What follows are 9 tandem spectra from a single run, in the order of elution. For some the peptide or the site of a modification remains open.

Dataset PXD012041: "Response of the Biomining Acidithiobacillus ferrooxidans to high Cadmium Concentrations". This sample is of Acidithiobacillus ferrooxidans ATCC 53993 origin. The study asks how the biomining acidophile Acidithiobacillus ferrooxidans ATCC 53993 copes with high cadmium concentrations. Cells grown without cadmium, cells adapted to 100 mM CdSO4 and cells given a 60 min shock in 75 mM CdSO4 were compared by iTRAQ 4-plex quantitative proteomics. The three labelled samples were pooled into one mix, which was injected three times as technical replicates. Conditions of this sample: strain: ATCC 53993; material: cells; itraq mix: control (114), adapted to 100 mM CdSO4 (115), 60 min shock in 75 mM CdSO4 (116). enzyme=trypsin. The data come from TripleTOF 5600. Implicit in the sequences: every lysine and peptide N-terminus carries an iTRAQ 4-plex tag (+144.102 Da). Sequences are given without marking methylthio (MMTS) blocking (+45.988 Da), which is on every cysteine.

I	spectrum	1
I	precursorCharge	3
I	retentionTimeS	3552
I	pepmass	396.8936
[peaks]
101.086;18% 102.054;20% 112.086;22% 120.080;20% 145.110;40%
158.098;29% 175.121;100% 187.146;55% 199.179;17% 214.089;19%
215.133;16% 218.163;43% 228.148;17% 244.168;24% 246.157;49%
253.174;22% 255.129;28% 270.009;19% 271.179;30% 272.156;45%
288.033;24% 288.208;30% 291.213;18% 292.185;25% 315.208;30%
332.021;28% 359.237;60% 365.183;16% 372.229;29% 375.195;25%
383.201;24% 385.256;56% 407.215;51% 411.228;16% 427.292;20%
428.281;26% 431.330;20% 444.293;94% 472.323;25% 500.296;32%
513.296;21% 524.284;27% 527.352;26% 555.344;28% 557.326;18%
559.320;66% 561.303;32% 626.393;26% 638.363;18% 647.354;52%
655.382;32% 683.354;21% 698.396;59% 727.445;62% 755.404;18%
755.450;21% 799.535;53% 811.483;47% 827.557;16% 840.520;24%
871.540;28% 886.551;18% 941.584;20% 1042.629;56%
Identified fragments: none made
Rank 1: not identified

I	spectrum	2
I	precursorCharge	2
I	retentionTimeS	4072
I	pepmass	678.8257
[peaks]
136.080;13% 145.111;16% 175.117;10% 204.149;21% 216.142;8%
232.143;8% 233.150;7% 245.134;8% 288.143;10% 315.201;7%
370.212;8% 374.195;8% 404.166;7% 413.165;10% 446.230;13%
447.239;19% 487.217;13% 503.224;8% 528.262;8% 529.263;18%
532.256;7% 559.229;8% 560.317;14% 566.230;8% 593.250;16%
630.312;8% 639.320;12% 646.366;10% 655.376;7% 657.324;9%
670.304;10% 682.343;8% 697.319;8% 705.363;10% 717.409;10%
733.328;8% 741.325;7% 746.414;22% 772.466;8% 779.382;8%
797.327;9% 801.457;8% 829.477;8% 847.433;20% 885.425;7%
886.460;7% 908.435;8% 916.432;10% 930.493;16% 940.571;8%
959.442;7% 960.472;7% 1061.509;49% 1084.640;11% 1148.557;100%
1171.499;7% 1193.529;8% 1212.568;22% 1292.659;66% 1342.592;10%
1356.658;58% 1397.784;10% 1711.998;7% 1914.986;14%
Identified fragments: 145.111 = cleaved tag; 175.117 = y(1); 204.149 = a(1); 232.143 = b(1); 447.239 = y(4); 560.317 = y(5); 593.250 = b(4)-H2O; 670.304 = prec-NH3++; 847.433 = y(7); 960.472 = y(8)-H2O; 1356.658 = prec
Rank 1: SM[+15.9949]MTWIGQSR [about even] / SMM[+15.9949]TWIGQSR [less likely]
The doubt is over which residue is modified.

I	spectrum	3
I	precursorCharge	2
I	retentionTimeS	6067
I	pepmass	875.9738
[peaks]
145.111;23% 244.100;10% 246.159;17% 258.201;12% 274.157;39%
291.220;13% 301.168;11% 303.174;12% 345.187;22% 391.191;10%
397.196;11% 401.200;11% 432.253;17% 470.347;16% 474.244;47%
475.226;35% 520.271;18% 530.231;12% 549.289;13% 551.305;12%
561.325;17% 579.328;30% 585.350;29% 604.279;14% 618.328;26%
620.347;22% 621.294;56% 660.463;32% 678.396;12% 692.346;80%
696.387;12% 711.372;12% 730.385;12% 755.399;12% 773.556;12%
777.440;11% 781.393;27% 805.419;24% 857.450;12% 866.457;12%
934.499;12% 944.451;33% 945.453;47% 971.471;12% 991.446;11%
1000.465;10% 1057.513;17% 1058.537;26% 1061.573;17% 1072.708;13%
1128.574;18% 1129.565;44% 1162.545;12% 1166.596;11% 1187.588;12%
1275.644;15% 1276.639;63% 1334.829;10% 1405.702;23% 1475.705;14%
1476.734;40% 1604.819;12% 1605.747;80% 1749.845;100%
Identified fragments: none made
Rank 1: none found

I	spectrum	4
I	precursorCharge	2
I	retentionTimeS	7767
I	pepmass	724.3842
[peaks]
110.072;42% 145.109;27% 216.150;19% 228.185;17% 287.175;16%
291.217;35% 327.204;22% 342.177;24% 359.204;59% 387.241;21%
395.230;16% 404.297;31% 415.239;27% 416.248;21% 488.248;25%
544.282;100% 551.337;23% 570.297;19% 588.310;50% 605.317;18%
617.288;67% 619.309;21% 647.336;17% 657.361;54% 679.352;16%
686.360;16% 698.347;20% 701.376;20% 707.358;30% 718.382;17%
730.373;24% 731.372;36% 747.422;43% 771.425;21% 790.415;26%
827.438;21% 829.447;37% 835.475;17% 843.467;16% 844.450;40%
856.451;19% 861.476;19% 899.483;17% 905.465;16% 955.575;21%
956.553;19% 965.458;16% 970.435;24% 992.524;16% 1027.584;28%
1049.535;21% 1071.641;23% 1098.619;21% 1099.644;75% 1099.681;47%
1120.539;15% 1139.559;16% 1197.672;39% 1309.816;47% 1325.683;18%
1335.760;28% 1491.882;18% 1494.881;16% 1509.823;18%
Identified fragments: none made
Rank 1: no confident match

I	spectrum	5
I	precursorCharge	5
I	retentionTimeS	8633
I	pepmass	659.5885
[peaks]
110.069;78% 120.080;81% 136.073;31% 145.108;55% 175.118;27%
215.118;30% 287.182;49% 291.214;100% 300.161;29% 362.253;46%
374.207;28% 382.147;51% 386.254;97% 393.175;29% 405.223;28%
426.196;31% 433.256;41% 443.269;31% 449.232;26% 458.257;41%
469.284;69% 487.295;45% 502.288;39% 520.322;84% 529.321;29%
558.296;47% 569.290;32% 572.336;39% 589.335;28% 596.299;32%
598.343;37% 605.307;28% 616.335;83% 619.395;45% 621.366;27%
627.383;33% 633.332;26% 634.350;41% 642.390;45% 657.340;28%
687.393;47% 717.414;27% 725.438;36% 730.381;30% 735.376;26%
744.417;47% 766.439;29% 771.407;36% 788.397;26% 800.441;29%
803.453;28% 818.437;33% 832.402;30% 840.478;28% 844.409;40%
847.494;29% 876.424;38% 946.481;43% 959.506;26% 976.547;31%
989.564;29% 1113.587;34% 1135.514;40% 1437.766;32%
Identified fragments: none made
Rank 1: unidentified

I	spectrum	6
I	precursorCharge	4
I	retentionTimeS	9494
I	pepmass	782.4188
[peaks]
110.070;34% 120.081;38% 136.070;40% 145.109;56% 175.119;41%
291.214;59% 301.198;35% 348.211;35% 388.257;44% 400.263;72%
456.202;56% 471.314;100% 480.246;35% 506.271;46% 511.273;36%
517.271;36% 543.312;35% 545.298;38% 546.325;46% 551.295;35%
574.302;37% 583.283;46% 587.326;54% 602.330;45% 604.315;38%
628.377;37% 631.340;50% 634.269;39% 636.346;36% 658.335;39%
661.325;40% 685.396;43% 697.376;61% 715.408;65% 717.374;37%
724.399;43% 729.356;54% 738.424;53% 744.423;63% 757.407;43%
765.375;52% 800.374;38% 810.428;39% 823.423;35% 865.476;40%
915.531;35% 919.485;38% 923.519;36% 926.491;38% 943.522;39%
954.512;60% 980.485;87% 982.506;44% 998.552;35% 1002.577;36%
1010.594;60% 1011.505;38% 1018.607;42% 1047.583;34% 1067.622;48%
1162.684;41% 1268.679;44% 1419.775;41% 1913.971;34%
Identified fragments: 110.070 = immonium H; 120.081 = immonium F; 145.109 = cleaved tag; 175.119 = y(1); 551.295 = y(8)-NH3++; 697.376 = y(10)++; 1047.583 = y(7); 1419.775 = b(11)
Rank 1: RVLHDEAPLMLGAWQFAPEM[+15.9949]KQVR [less likely] / FARAIVM[+15.9949]PNLQPPITTVDLAHAYRDR selected as M+1 [less likely]
Another sequence also explains some of the peaks.

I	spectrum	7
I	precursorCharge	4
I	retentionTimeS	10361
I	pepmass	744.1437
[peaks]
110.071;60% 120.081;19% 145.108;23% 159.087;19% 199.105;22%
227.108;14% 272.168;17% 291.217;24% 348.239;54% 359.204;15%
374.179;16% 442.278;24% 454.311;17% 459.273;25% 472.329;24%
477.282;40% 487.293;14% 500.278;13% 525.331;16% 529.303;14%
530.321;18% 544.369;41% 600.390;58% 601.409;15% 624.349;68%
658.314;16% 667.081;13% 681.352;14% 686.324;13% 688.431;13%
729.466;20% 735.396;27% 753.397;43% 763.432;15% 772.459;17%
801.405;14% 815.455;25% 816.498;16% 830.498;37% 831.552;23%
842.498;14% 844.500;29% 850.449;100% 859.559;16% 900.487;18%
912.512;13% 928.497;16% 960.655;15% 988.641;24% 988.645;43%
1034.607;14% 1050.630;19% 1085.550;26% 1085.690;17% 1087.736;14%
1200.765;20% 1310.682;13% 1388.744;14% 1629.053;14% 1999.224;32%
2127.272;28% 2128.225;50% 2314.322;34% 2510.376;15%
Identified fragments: 120.081 = immonium F; 454.311 = b(3)-H2O; 472.329 = b(3); 600.390 = b(5); 729.466 = y(7); 830.498 = y(8); 844.500 = b(7); 1034.607 = y(10); 1388.744 = y(14)
Rank 1: LLTAGPFPAIDSEEPGEAGFTGSLIIAR [highly likely]

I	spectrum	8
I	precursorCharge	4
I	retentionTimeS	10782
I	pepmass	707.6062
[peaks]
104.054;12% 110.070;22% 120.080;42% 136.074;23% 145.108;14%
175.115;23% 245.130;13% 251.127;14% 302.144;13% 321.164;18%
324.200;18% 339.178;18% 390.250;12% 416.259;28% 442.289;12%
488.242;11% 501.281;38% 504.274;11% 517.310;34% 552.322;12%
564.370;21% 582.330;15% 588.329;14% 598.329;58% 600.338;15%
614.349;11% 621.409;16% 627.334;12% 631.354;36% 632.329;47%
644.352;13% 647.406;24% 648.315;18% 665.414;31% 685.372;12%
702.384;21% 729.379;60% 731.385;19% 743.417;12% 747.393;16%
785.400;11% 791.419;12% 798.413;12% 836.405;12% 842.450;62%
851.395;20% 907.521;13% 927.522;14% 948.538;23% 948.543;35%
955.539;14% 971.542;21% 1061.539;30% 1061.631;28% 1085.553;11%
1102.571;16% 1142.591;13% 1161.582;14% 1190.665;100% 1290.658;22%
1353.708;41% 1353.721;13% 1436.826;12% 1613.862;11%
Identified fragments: 104.054 = immonium M; 110.070 = immonium H; 120.080 = immonium F; 145.108 = cleaved tag; 416.259 = y(4); 501.281 = b(3); 517.310 = y(5); 631.354 = y(6); 632.329 = b(4); 685.372 = y(7)-NH3; 702.384 = y(7); 729.379 = b(5); 842.450 = b(6); 851.395 = y(8); 955.539 = b(7); 1085.553 = b(8)-NH3; 1102.571 = b(8); 1290.658 = b(10)-CH4SO
Rank 1: ELNMPIIM[+15.9949]HDFLTGGFCANTGLAR [highly likely]

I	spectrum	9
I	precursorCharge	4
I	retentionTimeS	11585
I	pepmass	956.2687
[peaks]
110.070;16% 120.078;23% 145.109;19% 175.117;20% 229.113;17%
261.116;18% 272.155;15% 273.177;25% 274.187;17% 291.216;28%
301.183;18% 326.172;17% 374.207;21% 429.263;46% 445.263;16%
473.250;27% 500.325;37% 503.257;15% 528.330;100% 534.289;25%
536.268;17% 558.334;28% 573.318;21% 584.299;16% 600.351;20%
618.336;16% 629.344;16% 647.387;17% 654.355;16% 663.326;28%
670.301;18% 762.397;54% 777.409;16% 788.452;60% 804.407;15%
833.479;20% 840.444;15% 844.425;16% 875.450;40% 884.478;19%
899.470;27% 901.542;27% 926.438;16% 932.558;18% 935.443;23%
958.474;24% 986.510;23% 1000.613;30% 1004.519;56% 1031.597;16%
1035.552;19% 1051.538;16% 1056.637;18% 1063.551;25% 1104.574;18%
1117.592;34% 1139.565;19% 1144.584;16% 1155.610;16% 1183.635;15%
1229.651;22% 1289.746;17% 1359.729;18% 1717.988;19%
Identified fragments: 120.078 = immonium F; 145.109 = cleaved tag; 175.117 = y(1); 274.187 = y(2); 429.263 = b(3); 473.250 = internal LVEM; 528.330 = b(4); 573.318 = internal NKAD; 663.326 = y(5); 762.397 = y(6); 788.452 = b(6); 875.450 = y(7); 901.542 = b(7); 986.510 = y(8)-H2O; 1000.613 = b(8); 1004.519 = y(8); 1117.592 = y(9); 1359.729 = y(11)
Rank 1: QVGVPYIVVFLNKADMVDDAELLELVEMEVR [highly likely]